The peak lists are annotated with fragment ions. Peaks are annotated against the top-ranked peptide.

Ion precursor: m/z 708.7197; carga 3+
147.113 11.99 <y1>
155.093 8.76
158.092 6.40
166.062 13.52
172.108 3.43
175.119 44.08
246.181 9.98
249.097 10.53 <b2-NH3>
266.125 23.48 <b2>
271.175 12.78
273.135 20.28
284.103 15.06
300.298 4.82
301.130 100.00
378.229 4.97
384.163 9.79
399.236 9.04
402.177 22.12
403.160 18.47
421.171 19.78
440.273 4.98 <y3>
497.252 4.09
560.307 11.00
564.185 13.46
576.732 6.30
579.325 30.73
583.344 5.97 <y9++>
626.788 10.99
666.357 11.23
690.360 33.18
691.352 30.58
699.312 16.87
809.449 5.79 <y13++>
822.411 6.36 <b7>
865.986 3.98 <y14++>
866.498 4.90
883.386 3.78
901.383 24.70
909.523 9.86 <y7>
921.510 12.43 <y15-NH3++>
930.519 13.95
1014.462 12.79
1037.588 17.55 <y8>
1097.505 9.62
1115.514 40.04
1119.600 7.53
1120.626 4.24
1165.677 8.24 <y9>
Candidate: HQQLSDLHKQNLEIHRK - 0.99
Formula: C91H150N32O27
Calculated mass: 2123.1348 Da
Error: +1.2 ppm
Explained intensity: 16%
Bonds covered: 9 of 16
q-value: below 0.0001
Source protein: RNA binding motif protein 6 (Rbm6, S4R1W5)
Position in protein: 968-984
Observed mass: 2123.137 Da
Order not fixed by the main ion series: H1-Q2, S5-L7, N11-I14, H15-R16

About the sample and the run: Sample organism: Mus musculus. Sample conditions: material: nuclear extract; extract: GFP-trap immunoprecipitate. Digestion: trypsin. Tandem mass spectra were obtained on Q Exactive HF-X by means of HCD fragmentation.